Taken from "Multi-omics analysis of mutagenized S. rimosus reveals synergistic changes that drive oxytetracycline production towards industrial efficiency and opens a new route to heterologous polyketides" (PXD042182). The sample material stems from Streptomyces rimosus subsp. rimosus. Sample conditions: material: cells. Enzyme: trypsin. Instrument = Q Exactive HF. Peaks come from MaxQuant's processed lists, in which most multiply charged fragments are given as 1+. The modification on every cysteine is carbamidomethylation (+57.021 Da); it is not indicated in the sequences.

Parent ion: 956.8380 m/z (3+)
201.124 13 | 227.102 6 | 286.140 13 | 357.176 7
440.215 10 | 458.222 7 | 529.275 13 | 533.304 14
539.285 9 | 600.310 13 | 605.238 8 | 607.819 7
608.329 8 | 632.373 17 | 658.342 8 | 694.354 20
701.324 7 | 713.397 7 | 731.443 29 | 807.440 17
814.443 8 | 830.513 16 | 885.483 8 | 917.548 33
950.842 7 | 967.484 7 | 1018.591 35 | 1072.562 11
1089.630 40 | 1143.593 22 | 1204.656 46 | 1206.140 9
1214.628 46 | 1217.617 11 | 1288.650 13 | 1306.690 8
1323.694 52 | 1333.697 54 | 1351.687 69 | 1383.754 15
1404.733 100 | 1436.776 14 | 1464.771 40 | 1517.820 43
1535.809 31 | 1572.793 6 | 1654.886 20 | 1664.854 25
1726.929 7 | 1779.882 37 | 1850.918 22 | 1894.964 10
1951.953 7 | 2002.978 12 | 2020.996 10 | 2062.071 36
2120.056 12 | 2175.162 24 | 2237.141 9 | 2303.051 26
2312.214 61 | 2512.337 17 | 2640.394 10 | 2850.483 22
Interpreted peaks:
ion	m/z
y5	533.304
y6 +V	632.373
y7 +V	731.443
y8 +V	830.513
y9 +S	917.548
y10 +T	1018.591
y11 +A	1089.630
y12 +D	1204.656
y13 +E	1333.697
y14 +A	1404.733
y15 +L	1517.820
y16 +H	1654.886
y21	2062.071
y22 +I	2175.162
y23 +H	2312.214
y24^2 +V	1206.140
y25 +T	2512.337
y27 +GA	2640.394
b3 +DLG	286.140
b4 +A	357.176
b5 +T	458.222
b7 +VH	694.354
b8 +I	807.440
b11 +GHA	1072.562
b12 +A	1143.593
b13 +A	1214.628
b13^2	607.819
b14 +H	1351.687
b15 +L	1464.771
b16 +A	1535.809
b17 +E	1664.854
b18 +D	1779.882
b19 +A	1850.918
b20 +T	1951.953
b23 +SVV	2237.141
y13-H2O^2	658.342
b5-H2O	440.215
b6-H2O	539.285
b20-H2O^2	967.484
b21-H2O	2020.996
b22-H2O	2120.056
a2	201.124
a14	1323.694
a15	1436.776
p-H2O^3	950.842
ID: DLGATVHIGHAAAHLAEDATSVVVSSAIR
Match confidence: 0.99
Other candidates: none
Mods: none | Chemical formula: C123H202N38O41 | Calculated mass: 2867.4890 Da | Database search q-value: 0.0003 | Protein's organism: Streptomyces rimosus | Observed mass: 2867.492 Da